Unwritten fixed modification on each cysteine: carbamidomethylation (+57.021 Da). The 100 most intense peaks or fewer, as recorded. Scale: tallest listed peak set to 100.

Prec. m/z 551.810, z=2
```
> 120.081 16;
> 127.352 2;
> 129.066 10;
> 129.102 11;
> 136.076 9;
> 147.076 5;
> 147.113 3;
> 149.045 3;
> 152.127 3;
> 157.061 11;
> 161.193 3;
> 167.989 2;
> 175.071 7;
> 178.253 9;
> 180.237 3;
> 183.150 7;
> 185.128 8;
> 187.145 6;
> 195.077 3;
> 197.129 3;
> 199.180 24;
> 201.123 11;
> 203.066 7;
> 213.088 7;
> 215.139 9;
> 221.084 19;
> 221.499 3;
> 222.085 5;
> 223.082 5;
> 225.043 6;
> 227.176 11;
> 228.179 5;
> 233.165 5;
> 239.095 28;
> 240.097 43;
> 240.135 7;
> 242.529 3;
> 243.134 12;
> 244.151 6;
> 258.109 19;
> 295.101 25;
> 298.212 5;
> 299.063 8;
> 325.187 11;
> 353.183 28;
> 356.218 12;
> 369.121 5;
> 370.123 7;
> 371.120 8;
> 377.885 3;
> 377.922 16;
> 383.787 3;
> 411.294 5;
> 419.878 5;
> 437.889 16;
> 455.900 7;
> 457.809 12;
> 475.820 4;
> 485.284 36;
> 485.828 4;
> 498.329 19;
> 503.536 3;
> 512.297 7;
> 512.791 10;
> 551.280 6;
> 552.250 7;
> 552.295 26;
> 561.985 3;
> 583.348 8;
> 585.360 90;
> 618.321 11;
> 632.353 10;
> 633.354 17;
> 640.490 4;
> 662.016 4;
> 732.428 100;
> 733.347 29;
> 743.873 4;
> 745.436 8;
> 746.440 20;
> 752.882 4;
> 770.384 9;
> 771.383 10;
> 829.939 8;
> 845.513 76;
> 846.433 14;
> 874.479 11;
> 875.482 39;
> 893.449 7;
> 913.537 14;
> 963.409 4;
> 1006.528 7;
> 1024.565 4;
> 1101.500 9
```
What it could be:
- EQLFSSLLR(+10) (99%)
Mods: a heavy SILAC label on R9
Chemical formula: C43[13C]6H81N9[15N]4O15
Monoisotopic mass: 1101.6058 Da
Explained intensity: 35%
Cleavages seen: 7 of 8
Organism: Homo sapiens
Neutral mass: 1101.605 Da
Order taken from the database: E1-Q2
Fragment matches: 185.128 -> y(1), 298.212 -> y(2), 411.294 -> y(3), 498.329 -> y(4), 585.360 -> y(5), 732.428 -> y(6), 845.513 -> y(7), 258.109 -> b(2), 240.097 -> b(2)-H2O, 353.183 -> b(3)-H2O, 120.081 -> F immonium

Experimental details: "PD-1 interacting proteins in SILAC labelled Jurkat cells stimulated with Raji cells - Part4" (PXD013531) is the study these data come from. The sample originates from Homo sapiens. Conditions of this sample: strain: Jurkat T cells with heavy-labelled Raji B cells; material: PD-1-OST affinity-purified complexes from cell lysate; extract: Strep-Tactin affinity purification. For digestion, trypsin was used. Analysis was carried out on Orbitrap Fusion Lumos. Peaks come from MaxQuant's processed lists, in which most multiply charged fragments are given as 1+.